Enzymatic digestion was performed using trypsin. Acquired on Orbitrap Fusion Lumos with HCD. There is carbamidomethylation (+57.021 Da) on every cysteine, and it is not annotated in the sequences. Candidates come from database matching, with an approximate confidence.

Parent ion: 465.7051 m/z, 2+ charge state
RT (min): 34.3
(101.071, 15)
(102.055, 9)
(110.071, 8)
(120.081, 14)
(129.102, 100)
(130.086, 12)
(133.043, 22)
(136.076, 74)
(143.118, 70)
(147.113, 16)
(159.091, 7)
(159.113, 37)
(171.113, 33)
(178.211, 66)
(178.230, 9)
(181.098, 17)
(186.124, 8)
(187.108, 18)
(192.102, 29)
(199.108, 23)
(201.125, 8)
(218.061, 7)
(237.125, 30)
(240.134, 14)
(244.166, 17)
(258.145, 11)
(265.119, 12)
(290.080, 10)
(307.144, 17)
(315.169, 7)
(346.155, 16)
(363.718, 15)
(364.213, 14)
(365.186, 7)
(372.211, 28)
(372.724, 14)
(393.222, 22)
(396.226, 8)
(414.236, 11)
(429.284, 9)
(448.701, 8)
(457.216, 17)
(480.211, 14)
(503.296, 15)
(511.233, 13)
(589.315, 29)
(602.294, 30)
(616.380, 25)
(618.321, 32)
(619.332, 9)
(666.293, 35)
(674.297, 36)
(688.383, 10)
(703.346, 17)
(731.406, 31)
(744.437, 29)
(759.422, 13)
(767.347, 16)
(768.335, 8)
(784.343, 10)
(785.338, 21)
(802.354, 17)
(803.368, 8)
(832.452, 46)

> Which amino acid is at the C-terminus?
Lysine, written K.

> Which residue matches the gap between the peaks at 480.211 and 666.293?
It works out to 186.082, which fits tryptophan (W) (residue mass 186.079).

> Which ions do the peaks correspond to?
147.113 is y1 | 365.186 is y3 | 480.211 is y4 | 666.293 is y5 | 767.347 is y6 | 265.119 is b2 | 129.102 is y1-H2O | 130.086 is y1-NH3 | 201.125 is y2-NH3 | 602.294 is y5-CH4SO | 703.346 is y6-CH4SO | 237.125 is a2 | 136.076 is immonium Y | 159.091 is immonium W

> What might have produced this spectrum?
YTWDM[+15.9949]AK
Match probability: 99%
Looks chimeric with: AVGDKLPECEAVCGKPK, charge 4, m/z 465.24; its peaks: 171.113 is b2 | 244.166 is y2 | 429.284 is y4 | 589.315 is y5 | 688.383 is y6 | 759.422 is y7